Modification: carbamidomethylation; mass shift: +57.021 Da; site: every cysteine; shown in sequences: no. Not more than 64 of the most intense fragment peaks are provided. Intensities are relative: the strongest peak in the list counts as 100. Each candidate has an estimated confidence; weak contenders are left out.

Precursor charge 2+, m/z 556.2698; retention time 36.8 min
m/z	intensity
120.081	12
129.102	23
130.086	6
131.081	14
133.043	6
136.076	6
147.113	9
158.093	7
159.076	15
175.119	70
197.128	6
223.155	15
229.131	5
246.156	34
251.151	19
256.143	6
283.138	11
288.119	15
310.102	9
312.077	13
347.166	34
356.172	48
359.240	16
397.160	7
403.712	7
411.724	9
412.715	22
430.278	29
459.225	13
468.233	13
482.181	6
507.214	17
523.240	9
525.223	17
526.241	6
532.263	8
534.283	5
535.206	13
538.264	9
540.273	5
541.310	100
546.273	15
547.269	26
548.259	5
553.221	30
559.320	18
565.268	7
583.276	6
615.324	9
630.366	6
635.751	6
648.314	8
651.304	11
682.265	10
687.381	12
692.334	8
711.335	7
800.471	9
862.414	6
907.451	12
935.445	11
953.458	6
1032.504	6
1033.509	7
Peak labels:
- y1 +R, 175.119
- y2 +A, 246.156
- y3 +L, 359.240
- y4 +A, 430.278
- y5 +E, 559.320
- y7 +GA, 687.381
- y8 +I, 800.471
- y9 +E[+23.9581], 953.458
- b2 +SA, 159.076
- b3 +E[+23.9581], 312.077
- b5 +IG, 482.181
- b6 +A, 553.221
- b7 +E, 682.265
- y1-NH3, 158.093
- y2-NH3, 229.131
- y5-H2O, 541.310
- y9-H2O, 935.445
- y9-H2O^2, 468.233
- b6-H2O, 535.206
- a2, 131.081
- a6, 525.223
- precursor-H2O^2, 547.269
Ranked matches:
  SAEIGAEALAR with an aluminium ion in place of three protons (+23.958 Da) (unlocalised) [90%]
Source protein: Globin domain-containing protein (LOC127357144, A0A8P4KR17); Location: 36-46; Species: Dicentrarchus labrax; Measured neutral mass: 1110.525 Da

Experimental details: Sample origin: Dicentrarchus labrax. Sample details: material: blood serum. The enzyme used for digestion was trypsin. The peptides were measured on Orbitrap Exploris 480.